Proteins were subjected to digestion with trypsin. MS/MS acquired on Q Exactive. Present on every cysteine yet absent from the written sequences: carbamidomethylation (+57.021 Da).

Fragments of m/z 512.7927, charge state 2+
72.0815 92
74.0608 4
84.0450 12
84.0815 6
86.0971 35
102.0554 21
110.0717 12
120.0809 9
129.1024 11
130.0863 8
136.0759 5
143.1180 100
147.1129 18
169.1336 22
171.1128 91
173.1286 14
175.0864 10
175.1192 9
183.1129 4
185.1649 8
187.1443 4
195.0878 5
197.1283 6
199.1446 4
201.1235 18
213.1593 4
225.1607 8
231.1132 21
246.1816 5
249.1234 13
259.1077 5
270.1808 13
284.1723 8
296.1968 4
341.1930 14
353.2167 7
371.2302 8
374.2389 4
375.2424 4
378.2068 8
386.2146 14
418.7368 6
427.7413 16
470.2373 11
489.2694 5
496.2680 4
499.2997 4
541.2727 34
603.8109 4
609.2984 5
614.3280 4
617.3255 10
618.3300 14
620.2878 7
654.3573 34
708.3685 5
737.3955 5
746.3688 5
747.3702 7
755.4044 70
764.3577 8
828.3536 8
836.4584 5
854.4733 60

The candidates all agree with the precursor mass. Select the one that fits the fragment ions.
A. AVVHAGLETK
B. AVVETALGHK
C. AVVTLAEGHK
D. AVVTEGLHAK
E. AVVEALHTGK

Chosen: C (AVVTLAEGHK). Matches among the b and y ions: 7 for A, 9 for B, 13 for C, 9 for D and 7 for E.

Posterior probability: 99%
Peak assignments:
mz,ion
72.0815,V immonium
74.0608,T immonium
84.0450,E-H2O immonium
84.0815,K-NH3 immonium
86.0971,L/I immonium
102.0554,E immonium
110.0717,H immonium
129.1024,y1-H2O
130.0863,y1-NH3
143.1180,a2
147.1129,y1
171.1128,b2
173.1286,internal VT-CO
183.1129,internal VT-H2O
195.0878,internal GH
199.1446,internal VV
201.1235,internal VT
270.1808,b3
284.1723,y2
341.1930,y3
353.2167,b4-H2O
371.2302,b4
378.2068,y7++
418.7368,y8-H2O++
427.7413,y8++
470.2373,y4
541.2727,y5
654.3573,y6
737.3955,y7-H2O
755.4044,y7
836.4584,y8-H2O
854.4733,y8